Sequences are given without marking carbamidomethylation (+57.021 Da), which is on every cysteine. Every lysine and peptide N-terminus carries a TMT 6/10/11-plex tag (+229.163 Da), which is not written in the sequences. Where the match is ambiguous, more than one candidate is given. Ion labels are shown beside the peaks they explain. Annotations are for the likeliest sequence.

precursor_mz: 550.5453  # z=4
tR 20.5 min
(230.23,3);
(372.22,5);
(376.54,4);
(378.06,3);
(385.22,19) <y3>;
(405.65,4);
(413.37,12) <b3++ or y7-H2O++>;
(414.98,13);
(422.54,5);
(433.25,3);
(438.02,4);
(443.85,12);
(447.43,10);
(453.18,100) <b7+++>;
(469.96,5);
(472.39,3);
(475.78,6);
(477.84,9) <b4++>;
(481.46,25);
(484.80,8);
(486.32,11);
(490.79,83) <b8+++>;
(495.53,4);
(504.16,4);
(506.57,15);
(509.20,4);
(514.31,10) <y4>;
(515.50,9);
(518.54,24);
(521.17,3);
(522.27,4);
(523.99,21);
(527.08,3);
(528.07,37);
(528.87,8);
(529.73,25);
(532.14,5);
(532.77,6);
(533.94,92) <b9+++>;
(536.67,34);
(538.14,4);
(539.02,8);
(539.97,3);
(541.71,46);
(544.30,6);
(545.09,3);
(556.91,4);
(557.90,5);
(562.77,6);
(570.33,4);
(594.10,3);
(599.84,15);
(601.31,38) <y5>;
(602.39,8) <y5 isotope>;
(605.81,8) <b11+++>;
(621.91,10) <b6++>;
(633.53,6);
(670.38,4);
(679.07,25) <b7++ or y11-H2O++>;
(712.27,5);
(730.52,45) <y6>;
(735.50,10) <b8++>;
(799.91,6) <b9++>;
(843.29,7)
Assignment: TKHECQNLESEPIR
Confidence: confident
Chemical formula: C87[13C]8H157N25[15N]2O30S | Calculated monoisotopic mass: 2198.1519 Da | Matched intensity: 51% | Backbone bonds with an ion: 7 of 13 | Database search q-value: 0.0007 | From protein: Centromere protein F (CENPF, P49454) | Protein positions: 1162-1175 | Protein's organism: Homo sapiens | Observed mass: 2198.152 Da | Order not shown by the fragments: T1-E4, C5-Q6, P12-R14

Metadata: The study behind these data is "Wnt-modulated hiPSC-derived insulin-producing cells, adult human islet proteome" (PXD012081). Organism: Homo sapiens. Recorded for this sample: run type: fraction series; material: hiPSC-derived pancreatic endocrine cells and adult pancreatic islets (mixed in TMT pool); extract: basic pH reversed-phase peptide fraction. Digested with trypsin. Instrument: Orbitrap Fusion (fragmentation by CID). The fragment scans are low resolution (about ±0.5 m/z).